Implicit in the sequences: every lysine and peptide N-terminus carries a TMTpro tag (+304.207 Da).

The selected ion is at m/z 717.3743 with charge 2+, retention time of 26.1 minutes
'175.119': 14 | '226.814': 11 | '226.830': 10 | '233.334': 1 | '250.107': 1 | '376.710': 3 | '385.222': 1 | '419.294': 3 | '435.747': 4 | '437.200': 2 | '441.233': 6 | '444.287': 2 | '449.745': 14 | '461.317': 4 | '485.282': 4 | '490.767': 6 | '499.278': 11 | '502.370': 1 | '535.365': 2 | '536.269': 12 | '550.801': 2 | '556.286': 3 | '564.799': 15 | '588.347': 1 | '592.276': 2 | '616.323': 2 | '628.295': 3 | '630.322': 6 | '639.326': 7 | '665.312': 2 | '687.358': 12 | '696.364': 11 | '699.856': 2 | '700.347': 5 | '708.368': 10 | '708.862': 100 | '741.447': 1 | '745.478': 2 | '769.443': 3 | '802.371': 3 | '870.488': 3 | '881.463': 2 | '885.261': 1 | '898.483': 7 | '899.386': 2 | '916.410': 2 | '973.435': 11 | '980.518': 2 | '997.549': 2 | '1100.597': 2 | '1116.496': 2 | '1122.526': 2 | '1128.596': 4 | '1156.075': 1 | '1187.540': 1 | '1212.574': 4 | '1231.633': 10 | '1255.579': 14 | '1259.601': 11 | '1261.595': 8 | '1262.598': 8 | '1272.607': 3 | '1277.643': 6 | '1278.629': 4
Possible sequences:
1. RGNHEVMMR - 0.99
PTMs: only the fixed ones | Chemical formula: C52[13C]7H101N19[15N]2O16S2 | Monoisotopic mass: 1432.7352 Da | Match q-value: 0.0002 | Precursor neutral mass: 1432.734 Da
Peaks accounted for: 175.119 y1, 437.200 y3, 536.269 y4, 665.312 y5, 802.371 y6, 916.410 y7, 973.435 y8, 461.317 b1, 769.443 b4, 385.222 b4 2+, 898.483 b5, 449.745 b5 2+, 997.549 b6, 499.278 b6 2+, 1128.596 b7, 564.799 b7 2+, 630.322 b8 2+, 899.386 y7-NH3, 376.710 b4-NH3 2+, 881.463 b5-NH3, 441.233 b5-NH3 2+, 980.518 b6-NH3, 490.767 b6-NH3 2+, 556.286 b7-NH3 2+, 741.447 a4, 870.488 a5, 1100.597 a7, 708.368 prec-H2O 2+, 708.862 prec-NH3 2+

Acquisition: The peptides come from proteins digested with trypsin. Recorded on Orbitrap Fusion Lumos.